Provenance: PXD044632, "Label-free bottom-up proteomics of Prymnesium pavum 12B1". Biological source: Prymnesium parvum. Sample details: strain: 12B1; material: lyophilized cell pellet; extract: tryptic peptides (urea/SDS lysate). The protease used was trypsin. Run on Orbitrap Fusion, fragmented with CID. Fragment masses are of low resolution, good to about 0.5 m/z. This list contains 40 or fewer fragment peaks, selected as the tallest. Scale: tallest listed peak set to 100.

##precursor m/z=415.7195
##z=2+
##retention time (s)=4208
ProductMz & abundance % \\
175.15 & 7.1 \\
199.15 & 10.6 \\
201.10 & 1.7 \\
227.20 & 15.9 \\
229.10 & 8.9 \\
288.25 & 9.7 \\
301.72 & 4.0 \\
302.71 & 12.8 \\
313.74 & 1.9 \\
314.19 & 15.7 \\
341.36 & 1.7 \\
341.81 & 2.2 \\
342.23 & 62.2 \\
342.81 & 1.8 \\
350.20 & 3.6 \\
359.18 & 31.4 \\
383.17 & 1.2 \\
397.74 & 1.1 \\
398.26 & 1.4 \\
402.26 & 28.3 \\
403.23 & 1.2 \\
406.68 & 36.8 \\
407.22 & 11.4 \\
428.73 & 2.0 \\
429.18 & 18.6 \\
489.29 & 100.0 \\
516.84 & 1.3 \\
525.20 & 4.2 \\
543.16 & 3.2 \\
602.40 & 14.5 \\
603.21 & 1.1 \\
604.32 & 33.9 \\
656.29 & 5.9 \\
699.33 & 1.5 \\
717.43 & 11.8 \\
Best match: [Acetyl]-ADLSNLR
Confidence: 99%
Mods: acetylation on the N-terminus; Chemical formula: C34H59N11O13; Matched intensity: 79%; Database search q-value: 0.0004; Protein match: Adenosine kinase (AB1Y20_022807, A0AB34JEE0); Taxon: Prymnesium parvum; Neutral mass: 829.424 Da; Stretches of unproven order: none
Fragment assignments:
- y1, 175.15
- a2, 201.10
- b2, 229.10
- y2, 288.25
- y5^2, 301.72
- a3, 314.19
- b3, 342.23
- y6-18^2, 350.20
- y6^2, 359.18
- y3, 402.26
- y3 isotope, 403.23
- prec-18^2, 406.68
- b4, 429.18
- y4, 489.29
- b5-18, 525.20
- b5, 543.16
- y5, 602.40
- y5 isotope, 603.21
- b6, 656.29
- y6, 717.43